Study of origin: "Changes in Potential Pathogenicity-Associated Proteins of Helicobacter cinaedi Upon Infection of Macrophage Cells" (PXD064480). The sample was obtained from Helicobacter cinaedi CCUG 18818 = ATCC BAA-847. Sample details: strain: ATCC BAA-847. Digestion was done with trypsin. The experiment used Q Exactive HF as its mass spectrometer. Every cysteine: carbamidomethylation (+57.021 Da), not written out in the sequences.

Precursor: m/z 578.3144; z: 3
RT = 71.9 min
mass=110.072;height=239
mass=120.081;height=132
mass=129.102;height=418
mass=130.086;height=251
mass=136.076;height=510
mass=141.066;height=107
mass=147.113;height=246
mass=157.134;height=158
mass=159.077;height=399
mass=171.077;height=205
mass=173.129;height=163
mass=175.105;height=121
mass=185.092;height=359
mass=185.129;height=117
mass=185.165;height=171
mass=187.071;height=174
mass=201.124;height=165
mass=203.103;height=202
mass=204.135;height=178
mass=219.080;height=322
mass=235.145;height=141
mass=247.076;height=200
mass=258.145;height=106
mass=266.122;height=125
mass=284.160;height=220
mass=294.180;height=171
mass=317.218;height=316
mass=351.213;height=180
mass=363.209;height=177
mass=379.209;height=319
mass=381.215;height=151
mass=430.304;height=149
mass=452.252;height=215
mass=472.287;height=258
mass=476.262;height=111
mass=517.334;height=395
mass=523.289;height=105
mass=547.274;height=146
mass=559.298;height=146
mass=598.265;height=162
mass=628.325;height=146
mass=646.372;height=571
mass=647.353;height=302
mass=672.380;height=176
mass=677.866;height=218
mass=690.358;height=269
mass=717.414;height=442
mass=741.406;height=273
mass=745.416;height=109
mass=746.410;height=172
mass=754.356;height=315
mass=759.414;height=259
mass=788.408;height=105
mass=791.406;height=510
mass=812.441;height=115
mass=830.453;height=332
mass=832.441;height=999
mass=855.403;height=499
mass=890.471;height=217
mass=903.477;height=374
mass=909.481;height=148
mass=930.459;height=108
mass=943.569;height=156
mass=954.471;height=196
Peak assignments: imm(H) (110.072); y1-H2O (129.102); y1-NH3 (130.086); y1 (147.113); a2 (157.134); b2 (185.129); int. VSA (258.145); int. AGH (266.122); int. PVS (284.160); int. PPV (294.180); y3 (317.218); a4 (351.213); b4 (379.209); int. PPVS (381.215); y4 (430.304); int. PPVSA (452.252); b5 (476.262); y5 (517.334); int. PPVSAA (523.289); y6 (646.372); b7 (672.380); y14++ (677.866); y7 (717.414); b8-H2O (741.406); b8 (759.414); b9-H2O (812.441); b9 (830.453); y8 (832.441); y9 (903.477)
Possible sequences:
#1 IAGHPPVSAAN[Deamidated]AESLGLK [0.99]
Modifications: deamidation on N11
Error: +3.4 ppm
Intensity explained: 50%
Bond coverage: 13 of 17
Order not fixed by the main ion series: I1-A2, G3-H4, P6-V7, G16-L17